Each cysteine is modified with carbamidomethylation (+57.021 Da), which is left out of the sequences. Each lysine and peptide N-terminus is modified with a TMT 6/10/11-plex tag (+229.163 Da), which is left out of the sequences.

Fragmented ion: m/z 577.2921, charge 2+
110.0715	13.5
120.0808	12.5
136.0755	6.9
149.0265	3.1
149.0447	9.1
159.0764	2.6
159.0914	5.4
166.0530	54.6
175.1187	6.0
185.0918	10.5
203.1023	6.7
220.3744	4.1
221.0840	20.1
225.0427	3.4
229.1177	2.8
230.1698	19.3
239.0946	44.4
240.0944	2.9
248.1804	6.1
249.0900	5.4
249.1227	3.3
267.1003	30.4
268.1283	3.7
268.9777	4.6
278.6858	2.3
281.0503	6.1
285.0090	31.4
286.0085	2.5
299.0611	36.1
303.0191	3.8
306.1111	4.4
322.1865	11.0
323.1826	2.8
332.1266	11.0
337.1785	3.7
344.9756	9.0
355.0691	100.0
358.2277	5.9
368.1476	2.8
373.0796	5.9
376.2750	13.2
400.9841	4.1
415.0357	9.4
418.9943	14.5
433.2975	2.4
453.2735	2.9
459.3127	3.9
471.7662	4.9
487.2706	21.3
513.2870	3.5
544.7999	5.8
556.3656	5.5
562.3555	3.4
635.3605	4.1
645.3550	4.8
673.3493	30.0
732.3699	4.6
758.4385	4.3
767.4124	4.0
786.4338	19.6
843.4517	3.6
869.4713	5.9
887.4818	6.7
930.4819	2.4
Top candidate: QEWLTTM[Oxidation]
Confidence: near certain
Other possibilities: none close
Mods: oxidation on M7
Mass error: +0.7 ppm
Backbone bonds with an ion: 6 of 6
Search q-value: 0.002
Protein's organism: Oceanidesulfovibrio marinus
Neutral mass: 1152.570 Da
Peptide ends: one end was not made by the enzyme
Residues whose order the peaks leave open: none
Explained peaks: immonium W 159.0914; y1 166.0530; y2-CH4SO 203.1023; intact tag 230.1698; y2-H2O 249.0900; y2 267.1003; b1 358.2277; y3 368.1476; b2 487.2706; a3 645.3550; b3 673.3493; a4 758.4385; b4 786.4338; b5-H2O 869.4713; b5 887.4818

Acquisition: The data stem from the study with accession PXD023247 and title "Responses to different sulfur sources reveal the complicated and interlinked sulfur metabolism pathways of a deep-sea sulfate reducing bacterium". Taxon: Oceanidesulfovibrio marinus. The sample: run type: fraction series; strain: CS1; material: cells. Proteins were digested with trypsin. Fragmentation was carried out by HCD, with Q Exactive Plus as the instrument.